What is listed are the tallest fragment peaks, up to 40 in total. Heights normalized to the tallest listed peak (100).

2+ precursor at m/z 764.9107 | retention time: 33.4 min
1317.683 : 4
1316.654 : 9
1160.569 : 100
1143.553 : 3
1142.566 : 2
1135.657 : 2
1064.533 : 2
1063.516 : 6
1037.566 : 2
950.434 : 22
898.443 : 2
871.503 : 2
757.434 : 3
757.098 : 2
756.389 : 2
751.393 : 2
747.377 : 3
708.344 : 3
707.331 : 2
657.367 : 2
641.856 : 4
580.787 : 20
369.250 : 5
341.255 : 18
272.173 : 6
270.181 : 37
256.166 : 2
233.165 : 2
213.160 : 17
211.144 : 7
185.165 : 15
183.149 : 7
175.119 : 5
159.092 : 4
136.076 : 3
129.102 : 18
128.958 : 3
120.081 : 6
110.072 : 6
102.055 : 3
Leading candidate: IVGVPLWGNTESTR
Confidence: 99%
Theoretical neutral mass: 1527.8045 Da; Mass error: +1.5 ppm; Explained intensity: 79%; Bond coverage: 7 of 13; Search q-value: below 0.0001; From protein: Uncharacterized protein (Amuc_1267, B2URK7); Taxon: Akkermansia muciniphila; Neutral mass: 1527.807 Da; Order taken from the database: I1-V2, W7-G8, N9-T13
Annotation:
1317.683 : 4 unknown
1316.654 : 9 y12
1160.569 : 100 y10
1143.553 : 3 y10-NH3
1142.566 : 2 y10-H2O
1135.657 : 2 unknown
1064.533 : 2 unknown
1063.516 : 6 y9
1037.566 : 2 unknown
950.434 : 22 y8
898.443 : 2 unknown
871.503 : 2 unknown
757.434 : 3 unknown
757.098 : 2 unknown
756.389 : 2 prec-NH3^2+
751.393 : 2 unknown
747.377 : 3 unknown
708.344 : 3 unknown
707.331 : 2 y6
657.367 : 2 unknown
641.856 : 4 unknown
580.787 : 20 y10^2+
369.250 : 5 b4
341.255 : 18 a4
272.173 : 6 unknown
270.181 : 37 b3
256.166 : 2 internal-VGV
233.165 : 2 unknown
213.160 : 17 b2
211.144 : 7 internal-PL
185.165 : 15 a2
183.149 : 7 internal-PL-CO
175.119 : 5 y1
159.092 : 4 Imm-W
136.076 : 3 unknown
129.102 : 18 unknown
128.958 : 3 unknown
120.081 : 6 unknown
110.072 : 6 unknown
102.055 : 3 Imm-E

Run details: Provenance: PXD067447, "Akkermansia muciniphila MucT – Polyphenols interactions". Source organism: Akkermansia muciniphila ATCC BAA-835. Conditions of this sample: strain: MucT (ATCC BAA-835); material: cells; medium: basal medium; treatment: vehicle control; time: 12 h. Digestion: trypsin. Fragmentation: HCD; instrument: Orbitrap Exploris 480.